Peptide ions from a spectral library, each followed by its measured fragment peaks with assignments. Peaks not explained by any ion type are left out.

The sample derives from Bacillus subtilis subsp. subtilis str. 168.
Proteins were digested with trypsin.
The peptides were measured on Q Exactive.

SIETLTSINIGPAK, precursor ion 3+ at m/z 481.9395
129.10	18	y1-H2O
130.09	9	y1-NH3
147.11	23	y1
173.13	100	a2
183.11	6	b2-H2O
187.14	9	int TL-CO
197.13	4	int TL-H2O
200.14	6	y2-H2O
201.12	38	b2
213.09	12	int ET-H2O
215.14	15	int TL
218.15	3	y2
226.12	9	int GPA
228.13	6	int IN
231.10	6	int ET
243.14	4	int IE
315.20	18	y3
330.17	6	b3
372.22	49	y4
413.20	6	b4-H2O
431.21	4	b4
485.31	8	y5
582.32	4	y6-NH3
599.35	27	y6
799.46	5	y8
Probability: 99%

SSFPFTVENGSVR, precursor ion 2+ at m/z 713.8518
102.06	4	Imm-E
120.08	100	Imm-F
175.07	2	b2
175.12	6	y1
217.13	25	int FP-CO
245.13	19	int FP
304.13	9	b3-H2O
328.17	4	int PFT-H2O
346.18	7	int PFT
532.29	6	y5
544.27	5	y10-H2O 2+
661.33	15	y6
760.39	15	y7
861.44	26	y8
1008.51	17	y9
1105.57	31	y10
Probability: 99%